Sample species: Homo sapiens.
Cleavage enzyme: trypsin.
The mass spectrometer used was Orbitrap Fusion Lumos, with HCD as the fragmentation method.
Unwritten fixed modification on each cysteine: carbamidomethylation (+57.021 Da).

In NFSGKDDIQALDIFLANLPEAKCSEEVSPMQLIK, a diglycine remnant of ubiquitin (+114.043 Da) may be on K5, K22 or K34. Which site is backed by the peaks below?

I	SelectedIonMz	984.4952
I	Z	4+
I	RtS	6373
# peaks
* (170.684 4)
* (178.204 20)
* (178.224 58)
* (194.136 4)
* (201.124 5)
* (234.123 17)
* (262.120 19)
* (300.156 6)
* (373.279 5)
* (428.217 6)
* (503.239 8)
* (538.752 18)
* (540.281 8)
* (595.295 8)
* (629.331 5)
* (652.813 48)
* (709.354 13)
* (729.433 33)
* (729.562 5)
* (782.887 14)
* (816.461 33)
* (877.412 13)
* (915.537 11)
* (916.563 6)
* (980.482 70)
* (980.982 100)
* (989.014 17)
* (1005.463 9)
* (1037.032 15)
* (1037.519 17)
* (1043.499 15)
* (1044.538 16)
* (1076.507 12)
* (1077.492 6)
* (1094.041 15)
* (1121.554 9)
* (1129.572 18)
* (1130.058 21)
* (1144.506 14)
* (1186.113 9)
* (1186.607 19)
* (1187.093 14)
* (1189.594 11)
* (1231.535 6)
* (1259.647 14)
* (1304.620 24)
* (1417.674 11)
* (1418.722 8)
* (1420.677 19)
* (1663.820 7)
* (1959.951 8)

K22 is the modified position, so the peptide reads NFSGKDDIQALDIFLANLPEAK[GG]CSEEVSPMQLIK. On the basis of y6 at 729.433, y7 at 816.461 and y12 at 1420.677, the site that fits is K22, not K34. The site that agrees with b12 2+ at 652.813, y19 2+ at 1129.572 and b12 at 1304.620 is K22 and not K5.

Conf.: secure
What each peak is:
234.123 a2
262.120 b2
300.156 int ALD
373.279 y3
428.217 int DIQA
503.239 b9 2+
538.752 b10 2+
540.281 int PEAK[GG]
595.295 b11 2+
652.813 b12 2+
709.354 b13 2+
729.433 y6
782.887 b14 2+
816.461 y7
877.412 b8
915.537 y8
980.482 y16 2+
980.982 y16 2+ iso1
1005.463 b9
1037.032 b19 2+
1076.507 b10
1094.041 y18 2+
1129.572 y19 2+
1186.113 y20 2+
1186.607 y20 2+ iso1
1189.594 b11
1259.647 y21 2+
1304.620 b12
1417.674 b13
1420.677 y12
1959.951 y16